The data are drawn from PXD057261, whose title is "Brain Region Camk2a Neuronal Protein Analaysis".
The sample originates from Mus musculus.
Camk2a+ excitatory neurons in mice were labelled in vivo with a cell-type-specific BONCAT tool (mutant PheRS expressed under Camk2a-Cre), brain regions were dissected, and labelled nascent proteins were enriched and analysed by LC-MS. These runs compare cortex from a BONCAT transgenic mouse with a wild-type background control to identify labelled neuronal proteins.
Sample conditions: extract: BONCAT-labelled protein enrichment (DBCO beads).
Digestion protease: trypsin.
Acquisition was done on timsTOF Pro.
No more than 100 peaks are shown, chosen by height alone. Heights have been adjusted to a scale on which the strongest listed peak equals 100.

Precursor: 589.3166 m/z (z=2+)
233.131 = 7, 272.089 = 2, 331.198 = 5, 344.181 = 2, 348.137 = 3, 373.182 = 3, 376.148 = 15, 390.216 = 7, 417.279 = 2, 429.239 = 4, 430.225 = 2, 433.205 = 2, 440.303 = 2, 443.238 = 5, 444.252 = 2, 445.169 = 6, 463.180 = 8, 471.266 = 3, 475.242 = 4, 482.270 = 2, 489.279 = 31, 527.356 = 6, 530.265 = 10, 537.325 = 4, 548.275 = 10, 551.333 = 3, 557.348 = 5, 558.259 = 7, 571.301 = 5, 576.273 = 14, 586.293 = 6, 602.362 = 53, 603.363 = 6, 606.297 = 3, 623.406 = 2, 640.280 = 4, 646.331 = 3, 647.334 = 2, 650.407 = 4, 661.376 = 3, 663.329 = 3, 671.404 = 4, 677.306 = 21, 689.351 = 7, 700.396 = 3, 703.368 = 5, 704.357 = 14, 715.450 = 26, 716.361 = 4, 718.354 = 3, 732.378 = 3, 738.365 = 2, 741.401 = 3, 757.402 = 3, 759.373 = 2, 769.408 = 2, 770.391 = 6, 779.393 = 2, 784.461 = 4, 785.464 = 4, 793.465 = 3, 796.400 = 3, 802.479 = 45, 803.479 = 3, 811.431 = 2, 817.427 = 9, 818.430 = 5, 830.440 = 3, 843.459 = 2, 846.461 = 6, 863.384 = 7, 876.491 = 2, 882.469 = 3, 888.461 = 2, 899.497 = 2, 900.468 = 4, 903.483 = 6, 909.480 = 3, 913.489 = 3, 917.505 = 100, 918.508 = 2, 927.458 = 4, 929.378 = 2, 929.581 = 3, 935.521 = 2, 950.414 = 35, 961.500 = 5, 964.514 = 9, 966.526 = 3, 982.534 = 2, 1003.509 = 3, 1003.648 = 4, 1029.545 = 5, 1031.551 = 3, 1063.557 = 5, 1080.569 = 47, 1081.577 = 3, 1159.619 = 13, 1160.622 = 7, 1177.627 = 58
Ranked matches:
1. PYDSLIVTNR: 99%
PTMs: none
Formula: C52H84N14O17
Precursor mass error: +4.0 ppm
Backbone bonds with an ion: 7 of 9
Protein match: Actin-binding LIM protein 2 (Ablim2, Q8BL65)
Residues: 551-560
Protein's organism: Mus musculus
Measured neutral mass: 1176.619 Da
Matched peaks:
mz,ion
233.131,a2
373.182,y3-NH3
376.148,b3
445.169,b4-H2O
463.180,b4
471.266,y4-H2O
489.279,y4
558.259,b5-H2O
602.362,y5
603.363,y5 isotope
689.351,b6
715.450,y6
784.461,y7-H2O
785.464,y7-H2O isotope
802.479,y7
803.479,y7 isotope
899.497,y8-H2O
917.505,y8
918.508,y8 isotope
1003.509,b9
1080.569,y9
1081.577,y9 isotope
1177.627,precursor